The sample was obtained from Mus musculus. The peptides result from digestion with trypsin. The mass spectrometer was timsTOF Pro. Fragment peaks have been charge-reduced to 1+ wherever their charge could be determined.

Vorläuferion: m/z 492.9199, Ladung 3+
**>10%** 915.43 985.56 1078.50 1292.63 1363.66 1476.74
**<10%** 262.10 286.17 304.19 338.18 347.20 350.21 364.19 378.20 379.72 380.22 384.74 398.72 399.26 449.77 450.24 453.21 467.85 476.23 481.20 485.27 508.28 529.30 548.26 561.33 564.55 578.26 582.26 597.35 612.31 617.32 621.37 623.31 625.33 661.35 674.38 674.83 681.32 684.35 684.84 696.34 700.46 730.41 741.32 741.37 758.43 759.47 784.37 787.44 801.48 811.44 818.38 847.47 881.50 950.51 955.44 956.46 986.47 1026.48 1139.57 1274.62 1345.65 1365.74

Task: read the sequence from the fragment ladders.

The precursor, m/z 492.9199 with charge state 3+, has neutral mass 1475.738 Da.

Starting from water plus a proton (19.018), the y series reads from the C-terminus:
y2 338.18: +319.16 = tentatively R + Y, order unknown
y3 453.21: +115.03 = D
y4 582.26: +129.05 = E
y5 681.32: +99.06 = V
y6 818.38: +137.06 = H
y7 915.43: +97.05 = P
y8 1078.50: +163.07 = Y
y ion 1292.63: +214.13 = tentatively L/I + T, order unknown
y ion 1363.66: +71.03 = A
Going from the last y ion to the whole peptide (MH+): 113.09 = L/I

b ladder, starting at 1.007 for a proton, read from the N-terminus:
b ion 399.26: +398.25 = a gap (residues unknown)
b ion 1139.57: +740.31 = a gap (residues unknown)
How far from the last b ion to MH+ minus water? 319.16 = tentatively R + Y, order unknown

Combined: LA<214.13>YPHVED<319.16>. These steps give only the mass of each gap. Leu and Ile weigh the same, so both are written L.

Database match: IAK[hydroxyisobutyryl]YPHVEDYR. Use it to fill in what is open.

214.13 = K[hydroxyisobutyryl] (calculated 214.132)
319.16 = YR (calculated 319.164)
Its calculated mass is 1475.741 Da, and the precursor gives 1475.738.

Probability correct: 90%
Explained peaks: internal AK[hydroxyisobutyryl] 286.17, y(2) 338.18, internal K[hydroxyisobutyryl]Y-CO 350.21, internal K[hydroxyisobutyryl]Y 378.20, b(6)++ 398.72, b(3) 399.26, y(3) 453.21, internal HVED 481.20, y(4) 582.26, internal K[hydroxyisobutyryl]YPH 612.31, y(5) 681.32, internal PHVEDY 741.32, y(6) 818.38, y(7) 915.43, y(8) 1078.50, b(9) 1139.57, y(9)-H2O 1274.62, y(9) 1292.63, y(10)-H2O 1345.65, y(10) 1363.66, parent 1476.74